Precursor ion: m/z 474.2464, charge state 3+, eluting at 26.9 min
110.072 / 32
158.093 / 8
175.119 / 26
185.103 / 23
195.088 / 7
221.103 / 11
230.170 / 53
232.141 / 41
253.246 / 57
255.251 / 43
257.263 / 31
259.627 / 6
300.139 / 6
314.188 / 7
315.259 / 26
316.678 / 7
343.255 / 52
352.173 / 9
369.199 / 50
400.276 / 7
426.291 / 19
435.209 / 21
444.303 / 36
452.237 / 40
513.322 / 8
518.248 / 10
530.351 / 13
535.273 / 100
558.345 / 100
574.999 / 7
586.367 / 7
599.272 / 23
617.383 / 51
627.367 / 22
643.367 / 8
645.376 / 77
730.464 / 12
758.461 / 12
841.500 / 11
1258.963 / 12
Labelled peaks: 175.119: y1, 232.141: y2, 369.199: y3, 185.103: y3 2+, 343.255: b1, 444.303: b2, 558.345: b3, 645.376: b4, 758.461: b5, 158.093: y1-NH3, 352.173: y3-NH3, 452.237: y4-CH4SO, 599.272: y5-CH4SO, 426.291: b2-H2O, 627.367: b4-H2O, 841.500: b6-CH4SO, 315.259: a1, 530.351: a3, 617.383: a4, 730.464: a5, 195.088: int(HG), 110.072: Imm-H, 230.170: tag ion
Sequence: [+229.1629]-ITNSLM[+15.9949]M[+15.9949]HGR
Certainty: weak
Other possibilities: [+229.1629]-LTNSLM[+15.9949]M[+15.9949]HGR (weak)

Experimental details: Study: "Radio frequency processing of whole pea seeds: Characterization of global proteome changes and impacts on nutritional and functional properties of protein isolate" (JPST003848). The biological material was derived from Lathyrus oleraceus subsp. oleraceus. Conditions of this sample: material: seed protein isolate. Digested with trypsin. Tandem mass spectra were obtained on Q Exactive.